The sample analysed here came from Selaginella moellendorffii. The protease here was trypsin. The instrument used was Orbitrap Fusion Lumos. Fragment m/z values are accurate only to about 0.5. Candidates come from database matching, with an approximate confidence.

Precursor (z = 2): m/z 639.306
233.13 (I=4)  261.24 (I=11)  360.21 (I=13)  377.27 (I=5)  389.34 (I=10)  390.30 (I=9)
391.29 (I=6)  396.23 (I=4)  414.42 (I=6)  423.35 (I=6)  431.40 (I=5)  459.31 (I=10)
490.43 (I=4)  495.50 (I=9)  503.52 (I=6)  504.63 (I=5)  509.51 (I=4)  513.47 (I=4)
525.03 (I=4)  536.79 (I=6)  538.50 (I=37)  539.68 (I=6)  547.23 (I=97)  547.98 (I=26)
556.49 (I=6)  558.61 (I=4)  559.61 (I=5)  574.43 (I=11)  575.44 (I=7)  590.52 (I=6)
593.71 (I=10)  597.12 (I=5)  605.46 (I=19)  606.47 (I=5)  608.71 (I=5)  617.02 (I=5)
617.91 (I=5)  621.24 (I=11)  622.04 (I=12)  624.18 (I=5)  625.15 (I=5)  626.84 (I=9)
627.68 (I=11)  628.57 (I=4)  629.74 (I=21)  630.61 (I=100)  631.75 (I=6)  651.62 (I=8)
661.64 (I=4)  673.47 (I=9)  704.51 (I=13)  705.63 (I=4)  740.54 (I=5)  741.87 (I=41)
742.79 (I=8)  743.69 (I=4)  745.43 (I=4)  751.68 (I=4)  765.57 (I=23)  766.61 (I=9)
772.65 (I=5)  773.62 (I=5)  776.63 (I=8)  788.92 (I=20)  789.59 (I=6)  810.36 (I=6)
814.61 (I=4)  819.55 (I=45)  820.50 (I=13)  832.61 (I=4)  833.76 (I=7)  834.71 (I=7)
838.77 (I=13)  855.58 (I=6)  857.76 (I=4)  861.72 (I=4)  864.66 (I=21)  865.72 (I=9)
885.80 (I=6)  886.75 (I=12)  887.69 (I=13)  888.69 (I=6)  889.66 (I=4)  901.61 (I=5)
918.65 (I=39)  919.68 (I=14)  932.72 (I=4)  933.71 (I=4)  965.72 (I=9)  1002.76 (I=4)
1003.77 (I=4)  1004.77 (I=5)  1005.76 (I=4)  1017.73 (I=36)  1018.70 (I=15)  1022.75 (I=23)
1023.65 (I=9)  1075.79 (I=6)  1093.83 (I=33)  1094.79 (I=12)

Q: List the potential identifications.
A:
1. MEVVDVDLSDR	secure

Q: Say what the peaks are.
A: 261.24 -> b2, 360.21 -> b3, 377.27 -> y3, 431.40 -> a4, 459.31 -> b4, 490.43 -> y4, 574.43 -> b5, 605.46 -> y5, 606.47 -> y5 isotope, 630.61 -> p-18(2+), 673.47 -> b6, 704.51 -> y6, 705.63 -> y6 isotope, 819.55 -> y7, 820.50 -> y7 isotope, 918.65 -> y8, 919.68 -> y8 isotope, 1017.73 -> y9, 1018.70 -> y9 isotope

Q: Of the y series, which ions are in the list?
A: y3, y4, y5, y6, y7, y8 and y9.

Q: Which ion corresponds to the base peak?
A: Identity of m/z 630.61: p-18(2+) - the whole peptide after loss of water.

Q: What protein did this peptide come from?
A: 3-dehydroquinate synthase (SELMODRAFT_131934, D8T4I9), residues 1 to 11 (shared; other genes: 1).

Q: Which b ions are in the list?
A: b2, b3, b4, b5 and b6.